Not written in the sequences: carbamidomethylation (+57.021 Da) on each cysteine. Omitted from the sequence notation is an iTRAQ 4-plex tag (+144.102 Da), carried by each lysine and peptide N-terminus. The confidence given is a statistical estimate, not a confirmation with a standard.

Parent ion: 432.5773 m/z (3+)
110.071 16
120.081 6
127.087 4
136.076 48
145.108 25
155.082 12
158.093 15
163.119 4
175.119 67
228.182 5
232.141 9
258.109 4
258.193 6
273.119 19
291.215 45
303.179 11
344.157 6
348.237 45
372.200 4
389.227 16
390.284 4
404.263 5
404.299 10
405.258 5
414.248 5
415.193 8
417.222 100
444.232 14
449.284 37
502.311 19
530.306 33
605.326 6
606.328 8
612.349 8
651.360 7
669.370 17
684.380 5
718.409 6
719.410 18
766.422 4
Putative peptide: SANIPGYTGK (0.99)
Modified residues: only the fixed ones
Calculated monoisotopic mass: 1294.7125 Da
Precursor error: -1.9 ppm
Bonds covered: 9 of 9
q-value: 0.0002
Protein match: Protein SPMIP7 (Spmip7, Q5NC83)
Residues: 366-375
Measured neutral mass: 1294.710 Da
Order not fixed by the main ion series: none
Assigned peaks: 127.09 -> int(PG-CO), 136.08 -> Y immonium, 145.11 -> cleaved tag, 155.08 -> int(PG), 232.14 -> b1, 291.22 -> y1, 303.18 -> b2, 348.24 -> y2, 389.23 -> a3, 417.22 -> b3, 449.28 -> y3, 502.31 -> a4, 530.31 -> b4, 612.35 -> y4, 651.36 -> y5-H2O, 669.37 -> y5, 684.38 -> b6, 766.42 -> y6

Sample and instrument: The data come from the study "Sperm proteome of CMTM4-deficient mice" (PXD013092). Sample origin: Mus musculus. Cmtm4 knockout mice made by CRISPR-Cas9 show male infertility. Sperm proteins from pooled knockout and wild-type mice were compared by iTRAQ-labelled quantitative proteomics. Sample conditions: material: sperm; itraq mix: Cmtm4 knockout and wild type. Digestion: trypsin. Mass spectrometer: Q Exactive.